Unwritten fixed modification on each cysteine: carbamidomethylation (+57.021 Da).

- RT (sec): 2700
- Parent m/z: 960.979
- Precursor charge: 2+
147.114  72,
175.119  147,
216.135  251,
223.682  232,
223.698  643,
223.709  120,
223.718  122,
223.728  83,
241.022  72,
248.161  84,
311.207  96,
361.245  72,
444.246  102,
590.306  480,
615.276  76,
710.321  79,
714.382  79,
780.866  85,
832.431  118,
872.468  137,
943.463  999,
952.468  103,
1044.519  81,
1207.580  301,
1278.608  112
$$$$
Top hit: SKLDAQAYGDHTCIITK (confident, 99%)
Chemical formula: C82H133N23O28S; Calculated monoisotopic mass: 1919.9411 Da; Share of listed intensity explained: 33%; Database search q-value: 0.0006; Source protein: Lipoxygenase (KK1_013810, A0A151SUB3); Protein's organism: Cajanus cajan; Precursor neutral mass: 1919.943 Da; Residues whose order the peaks leave open: S1-K2, L3-D4, A5-Q6, G9-D10, H11-I14
Identified fragments: y(1) = 147.114 | y(2) = 248.161 | y(3) = 361.245 | y(7) = 872.468 | y(9) = 1044.519 | y(10) = 1207.580 | y(11) = 1278.608 | b(2) = 216.135 | b(4) = 444.246 | b(7) = 714.382 | b(14)^2 = 780.866 | b(3)-18 = 311.207 | prec-17^2 = 952.468

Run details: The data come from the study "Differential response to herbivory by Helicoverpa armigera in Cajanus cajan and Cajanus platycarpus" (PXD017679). Biological source: Cajanus cajan. Recorded for this sample: material: leaf. Protease for the digest: trypsin. The mass spectrometer was Q Exactive HF.